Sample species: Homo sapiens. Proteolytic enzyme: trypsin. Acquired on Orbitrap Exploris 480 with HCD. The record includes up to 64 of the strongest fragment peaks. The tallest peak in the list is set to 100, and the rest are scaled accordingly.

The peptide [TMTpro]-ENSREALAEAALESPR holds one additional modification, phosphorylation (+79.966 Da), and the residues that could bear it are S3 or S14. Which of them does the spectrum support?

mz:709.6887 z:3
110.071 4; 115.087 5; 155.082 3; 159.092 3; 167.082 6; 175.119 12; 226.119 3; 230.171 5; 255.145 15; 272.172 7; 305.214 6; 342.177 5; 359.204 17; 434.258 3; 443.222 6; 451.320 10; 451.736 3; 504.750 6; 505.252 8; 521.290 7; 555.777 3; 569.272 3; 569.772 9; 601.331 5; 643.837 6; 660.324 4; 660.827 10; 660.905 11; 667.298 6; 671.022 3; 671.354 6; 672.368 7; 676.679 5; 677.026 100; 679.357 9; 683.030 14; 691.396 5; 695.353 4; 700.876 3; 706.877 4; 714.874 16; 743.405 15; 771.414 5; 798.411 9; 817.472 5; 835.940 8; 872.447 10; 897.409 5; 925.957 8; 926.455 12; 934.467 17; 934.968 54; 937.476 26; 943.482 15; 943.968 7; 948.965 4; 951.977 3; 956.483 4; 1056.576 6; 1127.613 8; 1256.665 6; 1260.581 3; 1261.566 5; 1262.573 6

Supporting ion data: y3 at 359.204, y7 at 743.405 and y9 at 943.482. Fit: S3, not S14. Site: S3. Peptide: [TMTpro]-ENS[Phospho]REALAEAALESPR.

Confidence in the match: confident
Identified fragments: y1 at 175.119, y2-17 at 255.145, y2 at 272.172, intact tag at 305.214, y3-17 at 342.177, y3 at 359.204, b1 at 434.258, b5-98^2+ at 451.736, y5 at 601.331, b9-98^2+ at 643.837, y6 at 672.368, precursor-98^3+ at 677.026, b10-98^2+ at 679.357, y13^2+ at 706.877, b11-98^2+ at 714.874, y7 at 743.405, b12-98^2+ at 771.414, y15-98^2+ at 798.411, b13-98^2+ at 835.940, y8 at 872.447, y9-17 at 926.455, y9 at 943.482, y10 at 1056.576, y11 at 1127.613